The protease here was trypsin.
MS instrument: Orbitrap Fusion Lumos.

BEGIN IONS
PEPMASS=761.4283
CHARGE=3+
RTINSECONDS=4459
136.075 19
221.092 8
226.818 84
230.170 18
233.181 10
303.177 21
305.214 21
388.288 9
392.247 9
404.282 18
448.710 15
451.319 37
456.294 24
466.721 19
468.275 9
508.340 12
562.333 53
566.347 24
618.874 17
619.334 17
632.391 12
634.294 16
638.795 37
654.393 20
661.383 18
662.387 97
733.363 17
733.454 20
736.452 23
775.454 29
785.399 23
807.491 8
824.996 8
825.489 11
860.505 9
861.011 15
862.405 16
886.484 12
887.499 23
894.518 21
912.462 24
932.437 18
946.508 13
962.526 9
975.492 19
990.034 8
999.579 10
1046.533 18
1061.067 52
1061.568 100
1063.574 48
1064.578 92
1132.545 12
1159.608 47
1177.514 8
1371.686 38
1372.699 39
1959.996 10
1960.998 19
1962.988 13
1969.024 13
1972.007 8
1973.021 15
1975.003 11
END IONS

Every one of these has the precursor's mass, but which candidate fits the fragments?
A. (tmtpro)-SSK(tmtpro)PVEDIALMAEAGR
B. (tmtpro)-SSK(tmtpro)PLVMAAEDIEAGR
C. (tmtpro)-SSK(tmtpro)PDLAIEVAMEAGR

The peptide is (tmtpro)-SSK(tmtpro)PDLAIEVAMEAGR (C).

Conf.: 0.99
Fragment assignments:
303.18 y3+
634.29 y6+
733.36 y7+
862.41 y8+
975.49 y9+
1046.53 y10+
1159.61 y11+
1371.69 y13+
392.25 b1+
456.29 b3++
562.33 b5++
618.87 b6++
654.39 b7++
775.45 b9++
825.00 b10++
860.51 b11++
305.21 whole tag
861.01 b11++ M+1
1372.70 y13+ M+1
Further peaks fit a co-eluting peptide: (tmtpro)-YSTEM(ox)MNVISAGLDK(tmtpro) (3+), giving y1+ 451.32, y2+ 566.35, y4+ 736.45, b4+ 785.40, y5+ 807.49, y6+ 894.52, b5+ 932.44, b7+ 1177.51